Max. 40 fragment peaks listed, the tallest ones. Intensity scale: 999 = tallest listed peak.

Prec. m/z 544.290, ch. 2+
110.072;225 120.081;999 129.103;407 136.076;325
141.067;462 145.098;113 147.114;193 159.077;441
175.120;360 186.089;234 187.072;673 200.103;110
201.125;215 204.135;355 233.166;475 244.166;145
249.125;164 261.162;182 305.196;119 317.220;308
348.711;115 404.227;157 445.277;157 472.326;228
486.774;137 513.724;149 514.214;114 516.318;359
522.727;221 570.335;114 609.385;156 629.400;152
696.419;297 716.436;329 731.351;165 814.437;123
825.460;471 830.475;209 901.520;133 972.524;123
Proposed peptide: AN(+0.98)ANSLAQLGK (0.98)
Theoretical neutral mass: 1086.5669 Da
Explained intensity: 36%
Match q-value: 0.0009
Measured neutral mass: 1086.565 Da
Order not fixed by the main ion series: A1-N2
Labelled peaks:
ion	m/z
y1-H2O	129.103
y1	147.114
a2	159.077
b2	187.072
y2	204.135
y3	317.220
y4	445.277
y5	516.318
y6	629.400
y7	716.436
y8	830.475
y9	901.520

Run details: The digestion used trypsin. Fragment ions were generated by HCD.